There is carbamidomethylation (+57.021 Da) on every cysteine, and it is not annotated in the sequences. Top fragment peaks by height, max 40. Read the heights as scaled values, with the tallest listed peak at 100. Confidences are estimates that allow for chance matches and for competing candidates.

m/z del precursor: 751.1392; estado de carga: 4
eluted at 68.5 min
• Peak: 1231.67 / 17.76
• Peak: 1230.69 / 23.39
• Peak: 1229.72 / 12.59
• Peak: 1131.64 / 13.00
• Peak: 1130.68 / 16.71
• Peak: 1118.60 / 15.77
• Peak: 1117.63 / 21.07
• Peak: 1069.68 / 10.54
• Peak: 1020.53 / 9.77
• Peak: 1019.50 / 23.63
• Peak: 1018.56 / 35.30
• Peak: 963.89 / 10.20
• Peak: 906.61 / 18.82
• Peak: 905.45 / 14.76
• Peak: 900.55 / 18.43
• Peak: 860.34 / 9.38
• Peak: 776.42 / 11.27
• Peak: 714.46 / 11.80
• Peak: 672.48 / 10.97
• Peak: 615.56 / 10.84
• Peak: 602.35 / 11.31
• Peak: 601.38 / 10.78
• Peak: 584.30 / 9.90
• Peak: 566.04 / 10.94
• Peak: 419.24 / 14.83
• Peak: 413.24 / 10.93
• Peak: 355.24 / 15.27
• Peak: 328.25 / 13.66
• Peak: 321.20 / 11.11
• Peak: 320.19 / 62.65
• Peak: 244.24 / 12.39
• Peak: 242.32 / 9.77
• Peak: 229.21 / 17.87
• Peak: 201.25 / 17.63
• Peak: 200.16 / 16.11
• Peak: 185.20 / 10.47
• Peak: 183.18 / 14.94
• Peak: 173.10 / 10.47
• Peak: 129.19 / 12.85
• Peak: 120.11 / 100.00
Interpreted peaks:
244.24,y2
601.38,y5
714.46,y6
900.55,y7
1130.68,y9
566.04,y9(2+)
1229.72,y10
615.56,y10(2+)
963.89,y26(3+)
229.21,b2
129.19,y1-H2O
584.30,y5-NH3
201.25,a2
120.11,imm F
1131.64,y9 iso1
Top candidate: LDLQN[+0.9840]GRIDGVFGDTAVVTEWLKDNPK (very weak, 25%) / LDLQNGRIDGVFGDTAVVTEWLKDNPK via the M+1 peak (very weak, 5%)
Observed mass: 3000.528 Da

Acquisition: The sample analysed here came from Escherichia coli. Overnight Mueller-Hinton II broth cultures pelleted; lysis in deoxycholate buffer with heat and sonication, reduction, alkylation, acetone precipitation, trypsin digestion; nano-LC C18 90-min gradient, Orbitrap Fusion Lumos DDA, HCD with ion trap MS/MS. Experimental condition: material: cell pellet; medium: Mueller-Hinton II broth; time: overnight culture. The proteins had been digested by trypsin. Data were collected with HCD fragmentation on Orbitrap Fusion Lumos. Fragment tolerance: 0.5 m/z.